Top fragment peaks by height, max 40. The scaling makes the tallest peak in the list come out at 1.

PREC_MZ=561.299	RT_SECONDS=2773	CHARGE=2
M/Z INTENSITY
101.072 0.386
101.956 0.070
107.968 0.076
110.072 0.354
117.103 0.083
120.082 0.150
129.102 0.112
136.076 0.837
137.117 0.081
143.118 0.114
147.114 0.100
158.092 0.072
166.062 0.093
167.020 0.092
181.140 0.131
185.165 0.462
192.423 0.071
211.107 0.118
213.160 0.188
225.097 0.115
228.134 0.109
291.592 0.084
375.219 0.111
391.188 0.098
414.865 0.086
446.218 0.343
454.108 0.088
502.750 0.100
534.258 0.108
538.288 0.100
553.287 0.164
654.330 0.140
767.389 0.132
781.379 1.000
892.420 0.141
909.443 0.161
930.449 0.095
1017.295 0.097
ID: VIQPMGMSPR(+6)
Chance of being right: 70%
Observed mass: 1120.583 Da
Annotated peaks: 101.072 [imm. Q], 181.140 [y1], 185.165 [a2], 213.160 [b2], 391.188 [y7^2], 446.218 [y8-18^2], 553.287 [y5], 781.379 [y7], 892.420 [y8-17], 909.443 [y8]

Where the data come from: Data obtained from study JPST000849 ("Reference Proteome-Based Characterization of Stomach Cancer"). The sample comes from Homo sapiens. Sample details: strain: SNU-1; material: cells; health: stomach cancer; fraction: fraction 7. Digestion protease: trypsin. Mass spectrometer: Q Exactive. Fragmentation method: HCD.